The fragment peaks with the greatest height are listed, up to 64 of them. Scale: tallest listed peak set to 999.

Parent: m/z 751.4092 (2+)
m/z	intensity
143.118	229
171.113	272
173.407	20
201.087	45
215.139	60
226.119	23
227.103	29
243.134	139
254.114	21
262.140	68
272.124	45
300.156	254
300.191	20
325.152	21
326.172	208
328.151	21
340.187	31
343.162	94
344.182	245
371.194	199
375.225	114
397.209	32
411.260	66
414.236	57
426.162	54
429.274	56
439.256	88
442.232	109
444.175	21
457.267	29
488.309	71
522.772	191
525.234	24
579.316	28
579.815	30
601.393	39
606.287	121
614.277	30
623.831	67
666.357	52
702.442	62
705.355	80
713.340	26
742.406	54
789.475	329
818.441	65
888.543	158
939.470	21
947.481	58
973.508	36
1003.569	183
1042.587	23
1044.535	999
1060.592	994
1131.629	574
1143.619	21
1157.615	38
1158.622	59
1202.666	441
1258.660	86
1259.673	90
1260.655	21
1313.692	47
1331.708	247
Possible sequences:
1) AVEAAGDVSTLLLDK (confidence 99%)
Modifications: none | Calculated mass: 1500.8035 Da | Precursor mass error: +0.2 ppm | Bonds covered: 12 of 14 | Source protein: Potassium-transporting ATPase ATP-binding subunit (kdpB2, A0A0D8FT20) | Location: 292-306 | Species: Ferrimicrobium acidiphilum | Precursor neutral mass: 1500.804 Da | Residues whose order the peaks leave open: A1-V2, D14-K15
Fragment matches:
143.118	229	a(2)
171.113	272	b(2)
173.407	20	unknown
201.087	45	internal EA
215.139	60	internal TL
226.119	23	unknown
227.103	29	unknown
243.134	139	unknown
254.114	21	internal EAA-H2O
262.140	68	y(2)
272.124	45	internal EAA
300.156	254	b(3)
300.191	20	unknown
325.152	21	unknown
326.172	208	unknown
328.151	21	unknown
340.187	31	unknown
343.162	94	internal AGDV
344.182	245	unknown
371.194	199	b(4)
375.225	114	y(3)
397.209	32	unknown
411.260	66	unknown
414.236	57	a(5)
426.162	54	unknown
429.274	56	unknown
439.256	88	unknown
442.232	109	b(5)
444.175	21	unknown
457.267	29	unknown
488.309	71	y(4)
522.772	191	unknown
525.234	24	unknown
579.316	28	unknown
579.815	30	unknown
601.393	39	y(5)
606.287	121	unknown
614.277	30	b(7)
623.831	67	unknown
666.357	52	y(13)^2
702.442	62	y(6)
705.355	80	unknown
713.340	26	unknown
742.406	54	parent-H2O^2
789.475	329	y(7)
818.441	65	unknown
888.543	158	y(8)
939.470	21	unknown
947.481	58	unknown
973.508	36	unknown
1003.569	183	y(9)
1042.587	23	y(10)-H2O
1044.535	999	unknown
1060.592	994	y(10)
1131.629	574	y(11)
1143.619	21	unknown
1157.615	38	unknown
1158.622	59	unknown
1202.666	441	y(12)
1258.660	86	unknown
1259.673	90	unknown
1260.655	21	unknown
1313.692	47	y(13)-H2O
1331.708	247	y(13)

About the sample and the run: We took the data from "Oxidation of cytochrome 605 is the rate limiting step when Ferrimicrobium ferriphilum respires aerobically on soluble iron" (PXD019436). Sample organism: Ferrimicrobium acidiphilum DSM 19497. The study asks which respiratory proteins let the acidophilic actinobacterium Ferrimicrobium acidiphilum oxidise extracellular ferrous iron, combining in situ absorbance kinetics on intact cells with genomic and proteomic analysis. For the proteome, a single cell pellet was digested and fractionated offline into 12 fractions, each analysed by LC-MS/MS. Recorded for this sample: strain: DSM 19497; material: cells. Proteolysis: trypsin. Fragmentation: HCD; instrument: Orbitrap Fusion.